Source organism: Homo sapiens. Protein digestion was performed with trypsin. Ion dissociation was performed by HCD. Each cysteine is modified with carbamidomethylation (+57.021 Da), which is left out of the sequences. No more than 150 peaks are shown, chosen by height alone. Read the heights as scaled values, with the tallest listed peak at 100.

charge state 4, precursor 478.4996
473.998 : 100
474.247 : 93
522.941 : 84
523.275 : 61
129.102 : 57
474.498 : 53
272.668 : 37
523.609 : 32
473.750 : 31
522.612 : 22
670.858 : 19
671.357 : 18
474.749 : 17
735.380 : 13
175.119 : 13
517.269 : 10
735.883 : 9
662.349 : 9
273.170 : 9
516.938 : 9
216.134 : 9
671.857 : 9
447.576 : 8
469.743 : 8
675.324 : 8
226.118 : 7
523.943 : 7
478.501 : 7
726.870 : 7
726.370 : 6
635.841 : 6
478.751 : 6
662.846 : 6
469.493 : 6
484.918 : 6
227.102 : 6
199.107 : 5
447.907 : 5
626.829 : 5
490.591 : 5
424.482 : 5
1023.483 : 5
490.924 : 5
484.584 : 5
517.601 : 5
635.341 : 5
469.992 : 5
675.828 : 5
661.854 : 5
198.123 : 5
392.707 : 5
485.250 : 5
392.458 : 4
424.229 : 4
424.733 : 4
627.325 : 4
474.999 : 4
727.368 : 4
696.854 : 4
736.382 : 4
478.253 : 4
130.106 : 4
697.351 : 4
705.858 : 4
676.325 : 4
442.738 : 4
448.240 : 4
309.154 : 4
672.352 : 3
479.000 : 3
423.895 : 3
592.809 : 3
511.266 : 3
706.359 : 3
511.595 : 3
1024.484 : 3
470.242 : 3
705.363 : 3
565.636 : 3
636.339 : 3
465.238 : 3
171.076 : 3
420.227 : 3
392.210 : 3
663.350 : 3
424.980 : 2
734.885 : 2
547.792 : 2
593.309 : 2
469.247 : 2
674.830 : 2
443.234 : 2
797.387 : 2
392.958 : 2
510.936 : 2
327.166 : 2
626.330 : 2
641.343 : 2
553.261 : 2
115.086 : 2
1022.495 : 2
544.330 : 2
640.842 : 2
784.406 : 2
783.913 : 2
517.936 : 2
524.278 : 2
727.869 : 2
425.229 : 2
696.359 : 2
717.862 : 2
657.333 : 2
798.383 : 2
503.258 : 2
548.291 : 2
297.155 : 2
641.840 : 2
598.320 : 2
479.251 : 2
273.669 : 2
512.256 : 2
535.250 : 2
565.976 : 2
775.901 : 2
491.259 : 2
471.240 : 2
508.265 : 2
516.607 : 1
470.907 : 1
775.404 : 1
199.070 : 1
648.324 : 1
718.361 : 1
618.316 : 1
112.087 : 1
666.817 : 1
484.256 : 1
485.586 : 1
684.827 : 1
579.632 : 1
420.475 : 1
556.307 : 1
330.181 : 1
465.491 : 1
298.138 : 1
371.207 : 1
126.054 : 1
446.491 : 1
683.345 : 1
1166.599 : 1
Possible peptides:
1. ESKPQ[+0.9840]AGTARPQDVNRR [firm]
Modifications: deamidation on Q5
Elemental formula: C77H131N29O28
Precursor mass error: -1.3 ppm
Intensity explained: 73%
Bonds covered: 10 of 16
Source protein: Insulin-like growth factor-binding protein 6 (IGFBP6, P24592)
Measured neutral mass: 1909.969 Da
Annotated peaks:
112.087 → immonium R-NH3
175.119 → y1
198.123 → internal-PQ-CO
199.070 → b2-H2O
199.107 → internal-PQ[+0.9840]-CO
216.134 → internal-SK
226.118 → internal-PQ
227.102 → internal-PQ[+0.9840]
272.668 → y4^2+
273.170 → y4^2+ isotope
273.669 → y4^2+ 2nd isotope
298.138 → internal-PQ[+0.9840]A
327.166 → b3-H2O
330.181 → y5^2+
371.207 → y9^3+
392.458 → y14^4+
392.707 → y14^4+ isotope
392.958 → y14^4+ 2nd isotope
423.895 → y11^3+
424.229 → y11^3+ isotope
424.482 → y15^4+
424.733 → y15^4+ isotope
424.980 → y15^4+ 2nd isotope
425.229 → y15^4+ 3rd isotope
442.738 → y7^2+
447.576 → y12^3+
447.907 → y12^3+ isotope
448.240 → y12^3+ 2nd isotope
473.998 → p-H2O^4+
474.247 → p-NH3^4+
474.498 → p-NH3^4+ isotope
474.749 → p-NH3^4+ 2nd isotope
474.999 → p-NH3^4+ 3rd isotope
478.501 → p^4+
478.751 → p^4+ isotope
479.000 → p^4+ 2nd isotope
479.251 → p^4+ 3rd isotope
490.591 → y13^3+
490.924 → y13^3+ isotope
491.259 → y13^3+ 2nd isotope
522.941 → y14^3+
523.275 → y14^3+ isotope
523.609 → y14^3+ 2nd isotope
523.943 → y14^3+ 3rd isotope
544.330 → y4
547.792 → y9-NH3^2+
548.291 → y9-NH3^2+ isotope
553.261 → b5-H2O
556.307 → y9^2+
565.636 → y15^3+
579.632 → b16^3+
598.320 → y10-NH3^2+
626.330 → y11-H2O^2+
626.829 → y11-NH3^2+
627.325 → y11-NH3^2+ isotope
635.341 → y11^2+
635.841 → y11^2+ isotope
636.339 → y11^2+ 2nd isotope
641.343 → y5-H2O
661.854 → y12-H2O^2+
662.349 → y12-NH3^2+
662.846 → y12-NH3^2+ isotope
663.350 → y12-NH3^2+ 2nd isotope
670.858 → y12^2+
671.357 → y12^2+ isotope
671.857 → y12^2+ 2nd isotope
672.352 → y12^2+ 3rd isotope
675.324 → b13-H2O^2+
675.828 → b13-H2O^2+ isotope
676.325 → b13-H2O^2+ 2nd isotope
726.370 → y13-H2O^2+
726.870 → y13-NH3^2+
727.368 → y13-NH3^2+ isotope
727.869 → y13-NH3^2+ 2nd isotope
735.380 → y13^2+
735.883 → y13^2+ isotope
736.382 → y13^2+ 2nd isotope
783.913 → y14^2+